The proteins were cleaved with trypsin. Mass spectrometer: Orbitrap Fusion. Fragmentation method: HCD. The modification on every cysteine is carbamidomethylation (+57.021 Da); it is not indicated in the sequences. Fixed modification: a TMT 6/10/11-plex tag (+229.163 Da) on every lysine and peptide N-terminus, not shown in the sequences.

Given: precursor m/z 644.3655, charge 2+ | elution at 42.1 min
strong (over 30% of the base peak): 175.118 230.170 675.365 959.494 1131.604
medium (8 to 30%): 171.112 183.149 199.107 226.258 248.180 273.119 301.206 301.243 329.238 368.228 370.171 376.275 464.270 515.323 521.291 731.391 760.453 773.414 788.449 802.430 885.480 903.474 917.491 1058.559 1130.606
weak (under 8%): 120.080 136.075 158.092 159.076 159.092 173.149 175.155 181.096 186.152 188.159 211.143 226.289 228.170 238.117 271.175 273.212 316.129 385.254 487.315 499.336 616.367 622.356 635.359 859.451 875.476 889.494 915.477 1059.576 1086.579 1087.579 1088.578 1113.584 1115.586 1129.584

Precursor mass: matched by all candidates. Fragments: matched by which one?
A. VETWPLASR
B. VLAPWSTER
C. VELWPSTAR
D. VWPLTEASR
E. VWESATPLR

E: VWESATPLR. Number of matched b and y ions: 3 for A, 3 for B, 3 for C, 5 for D and 8 for E.

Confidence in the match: high
Identified fragments: [(158.092, "y(1)-NH3"), (159.092, "W immonium"), (175.118, "y(1)"), (230.170, "cleaved tag"), (271.175, "y(2)-NH3"), (301.243, "a(1)"), (329.238, "b(1)"), (368.228, "y(3)-NH3"), (385.254, "y(3)"), (616.367, "a(3)"), (635.359, "precursor-H2O++"), (731.391, "b(4)"), (773.414, "y(7)"), (802.430, "b(5)"), (875.476, "a(6)"), (903.474, "b(6)"), (959.494, "y(8)")]